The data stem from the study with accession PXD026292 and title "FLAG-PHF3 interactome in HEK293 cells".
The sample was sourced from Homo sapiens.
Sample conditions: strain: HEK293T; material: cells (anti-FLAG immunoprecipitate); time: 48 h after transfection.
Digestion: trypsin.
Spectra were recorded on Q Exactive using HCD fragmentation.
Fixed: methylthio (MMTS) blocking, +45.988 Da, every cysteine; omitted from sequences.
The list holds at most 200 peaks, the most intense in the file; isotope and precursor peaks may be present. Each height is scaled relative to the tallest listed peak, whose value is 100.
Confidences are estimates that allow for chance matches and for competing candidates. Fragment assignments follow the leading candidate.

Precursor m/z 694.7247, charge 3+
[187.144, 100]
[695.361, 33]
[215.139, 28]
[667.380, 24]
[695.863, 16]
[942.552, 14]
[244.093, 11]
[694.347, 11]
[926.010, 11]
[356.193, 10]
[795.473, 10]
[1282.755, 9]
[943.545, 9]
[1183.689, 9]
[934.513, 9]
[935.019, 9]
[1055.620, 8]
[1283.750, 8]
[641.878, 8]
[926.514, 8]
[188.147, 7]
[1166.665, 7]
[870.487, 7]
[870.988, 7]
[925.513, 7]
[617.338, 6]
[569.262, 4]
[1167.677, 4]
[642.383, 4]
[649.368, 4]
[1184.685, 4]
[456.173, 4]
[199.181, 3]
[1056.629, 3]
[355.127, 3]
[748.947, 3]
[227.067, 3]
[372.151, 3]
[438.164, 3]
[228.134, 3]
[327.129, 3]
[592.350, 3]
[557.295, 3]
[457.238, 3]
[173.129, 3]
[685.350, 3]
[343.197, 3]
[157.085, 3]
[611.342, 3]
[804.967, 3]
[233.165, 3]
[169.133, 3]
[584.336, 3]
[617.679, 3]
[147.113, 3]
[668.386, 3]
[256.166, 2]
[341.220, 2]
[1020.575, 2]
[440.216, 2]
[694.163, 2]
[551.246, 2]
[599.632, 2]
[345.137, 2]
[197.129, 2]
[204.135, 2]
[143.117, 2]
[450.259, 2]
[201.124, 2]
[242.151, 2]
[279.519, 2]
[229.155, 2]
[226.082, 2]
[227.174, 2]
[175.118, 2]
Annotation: 187.144 a2, 215.139 b2, 667.380 y6, 942.552 y8, 244.093 int. QD, 926.010 y16-NH3++, 356.193 y3, 795.473 y7, 1282.755 y11, 1183.689 y10, 934.513 y16++, 935.019 y16++ 13C, 1055.620 y9, 1283.750 y11 13C, 641.878 y11++, 926.514 y16-NH3++ 13C, 188.147 a2 13C, 1166.665 y10-NH3, 870.487 y15++, 870.988 y15++ 13C, 925.513 y8-NH3, 569.262 b5-NH3, 1167.677 y10-NH3 13C, 642.383 y11++ 13C, 649.368 y6-H2O, 1184.685 y10 13C, 1056.629 y9 13C, 748.947 y13++, 372.151 int. QDQ, 228.134 int. VQ, 592.350 y10++, 457.238 y4, 343.197 b3, 804.967 b14-NH3++, 668.386 y6 13C, 341.220 int. LVQ, 440.216 b4-H2O, 197.129 b2-H2O, 201.124 y2-H2O, 242.151 int. LQ
Peptide: TLQDQTLVQIFKPLTHSL
Est. probability: 0.99
Close rivals: none in contention
Modifications: none; Formula: C95H156N24O28; Matched intensity: 71%; Bond coverage: 11 of 17; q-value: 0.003; Cleavage: one end was not made by the enzyme; Residues whose order the peaks leave open: T1-L2, D4-Q5, T6-L7, P13-L14, H16-L18